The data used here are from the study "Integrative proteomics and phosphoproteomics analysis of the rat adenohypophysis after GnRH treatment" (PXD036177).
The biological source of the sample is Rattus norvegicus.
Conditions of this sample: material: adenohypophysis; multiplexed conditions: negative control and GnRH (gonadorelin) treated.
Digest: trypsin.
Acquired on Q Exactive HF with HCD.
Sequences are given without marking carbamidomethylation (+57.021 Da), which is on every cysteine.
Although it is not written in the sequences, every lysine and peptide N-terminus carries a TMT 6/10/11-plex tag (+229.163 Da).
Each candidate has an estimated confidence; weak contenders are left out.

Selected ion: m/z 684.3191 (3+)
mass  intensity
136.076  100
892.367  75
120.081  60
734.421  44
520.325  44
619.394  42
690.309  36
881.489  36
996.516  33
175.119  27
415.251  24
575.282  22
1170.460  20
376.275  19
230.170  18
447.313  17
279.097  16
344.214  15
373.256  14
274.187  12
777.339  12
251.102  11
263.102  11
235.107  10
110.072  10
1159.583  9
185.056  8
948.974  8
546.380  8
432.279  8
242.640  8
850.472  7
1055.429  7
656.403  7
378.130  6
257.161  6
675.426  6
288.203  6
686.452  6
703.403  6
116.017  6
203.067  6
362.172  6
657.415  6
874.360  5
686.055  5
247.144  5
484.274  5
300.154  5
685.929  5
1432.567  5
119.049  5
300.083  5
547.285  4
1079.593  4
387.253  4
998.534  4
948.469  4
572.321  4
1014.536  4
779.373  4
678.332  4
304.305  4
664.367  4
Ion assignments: y1 +R (175.119) | y2 +V (274.187) | y3 +V (373.256) | y4 +F (520.325) | y5 +V (619.394) | y6 +D (734.421) | y7 +F (881.489) | y8 +D (996.516) | y9 +Y (1159.583) | b1 +N (344.214) | b2 +A (415.251) | b3 +C (575.282) | b4 +D (690.309) | b5 +S (777.339) | b6 +D (892.367) | b7 +Y (1055.429) | b8 +D (1170.460) | b10 +FD (1432.567) | y2-NH3 (257.161) | b6-H2O (874.360) | a2 (387.253) | a3 (547.285) | DS-H2O internal (185.056) | DS internal (203.067) | DF-CO internal (235.107) | VF internal (247.144) | DY-CO internal (251.102) | DF internal (263.102) | DY internal (279.097) | FDV internal (362.172) | DFD internal (378.130) | imm(F) (120.081) | imm(Y) (136.076) | tag ion (230.170)
Ranking:
- NACDSDYDFDVFVVR (confidence 0.99)
Modifications: only the fixed ones | Monoisotopic mass: 2049.9305 Da | Precursor mass error: +2.4 ppm | Explained intensity: 80% | Bond coverage: 14 of 14 | Protein: NADH dehydrogenase [ubiquinone] flavoprotein 1, mitochondrial (Ndufv1, A0A8I6ALF5)